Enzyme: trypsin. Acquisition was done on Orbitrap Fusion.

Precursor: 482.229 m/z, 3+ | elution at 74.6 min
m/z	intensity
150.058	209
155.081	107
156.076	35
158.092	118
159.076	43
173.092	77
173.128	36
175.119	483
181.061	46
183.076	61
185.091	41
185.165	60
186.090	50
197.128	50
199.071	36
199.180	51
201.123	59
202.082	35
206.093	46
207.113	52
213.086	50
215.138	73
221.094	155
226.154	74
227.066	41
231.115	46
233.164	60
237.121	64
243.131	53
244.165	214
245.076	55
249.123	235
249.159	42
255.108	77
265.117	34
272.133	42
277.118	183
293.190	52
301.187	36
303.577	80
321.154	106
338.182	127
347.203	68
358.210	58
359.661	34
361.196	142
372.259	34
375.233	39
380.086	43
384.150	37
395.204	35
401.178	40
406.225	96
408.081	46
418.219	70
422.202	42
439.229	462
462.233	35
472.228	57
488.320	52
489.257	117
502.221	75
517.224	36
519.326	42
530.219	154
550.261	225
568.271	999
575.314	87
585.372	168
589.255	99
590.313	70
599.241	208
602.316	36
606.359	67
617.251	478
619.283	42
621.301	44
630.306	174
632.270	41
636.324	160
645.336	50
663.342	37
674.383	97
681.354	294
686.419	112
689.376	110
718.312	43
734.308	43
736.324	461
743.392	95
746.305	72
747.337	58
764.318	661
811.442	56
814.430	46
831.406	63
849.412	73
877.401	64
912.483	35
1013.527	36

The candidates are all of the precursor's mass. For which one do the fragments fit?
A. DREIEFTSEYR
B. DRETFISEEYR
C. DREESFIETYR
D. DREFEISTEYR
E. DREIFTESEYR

Chosen: C (DREESFIETYR).

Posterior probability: 99%
Assignments:
158.092  y1-NH3
175.119  y1
237.121  int TY-CO
255.108  b2-NH3
265.117  int TY
272.133  b2
321.154  y2-NH3
338.182  y2
384.150  b3-NH3
401.178  b3
422.202  y3-NH3
439.229  y3
502.221  a4
530.219  b4
550.261  y4-H2O
568.271  y4
589.255  a5
599.241  b5-H2O
617.251  b5
663.342  y5-H2O
681.354  y5
736.324  a6
746.305  b6-H2O
764.318  b6
849.412  a7
877.401  b7